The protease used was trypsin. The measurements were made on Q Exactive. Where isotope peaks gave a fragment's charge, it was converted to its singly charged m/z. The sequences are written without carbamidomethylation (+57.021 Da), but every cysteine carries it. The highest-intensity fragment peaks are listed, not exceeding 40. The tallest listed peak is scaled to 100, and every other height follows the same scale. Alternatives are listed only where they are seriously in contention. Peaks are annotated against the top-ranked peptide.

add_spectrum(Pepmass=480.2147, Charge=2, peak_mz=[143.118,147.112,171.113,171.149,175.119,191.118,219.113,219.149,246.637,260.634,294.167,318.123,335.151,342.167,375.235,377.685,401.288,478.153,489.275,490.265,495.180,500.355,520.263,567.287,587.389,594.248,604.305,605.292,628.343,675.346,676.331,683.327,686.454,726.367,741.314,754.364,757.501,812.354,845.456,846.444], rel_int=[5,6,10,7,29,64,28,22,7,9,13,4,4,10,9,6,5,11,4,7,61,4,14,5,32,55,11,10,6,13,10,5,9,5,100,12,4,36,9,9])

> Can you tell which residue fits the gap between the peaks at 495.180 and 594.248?
A residue mass of 99.068, that of valine (V), matches the observed gap of 99.068.

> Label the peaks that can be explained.
175.119 y1, 335.151 y2, 495.180 y3, 594.248 y4, 741.314 y5, 812.354 y6, 219.113 b2, 318.123 y2-17, 478.153 y3-17, 191.118 a2

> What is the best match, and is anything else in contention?
FAFVCCR
Assignment confidence: very strong, 99%

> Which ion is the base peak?
The ion at m/z 741.314 is y5, corresponding to the last 5 residues (FVCCR), charge 1+.

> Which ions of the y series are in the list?
y1, y2, y3, y4, y5 and y6.

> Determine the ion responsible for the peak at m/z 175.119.
The annotation at m/z 175.119 is y1, which stands for the last residue (R), charge 1+.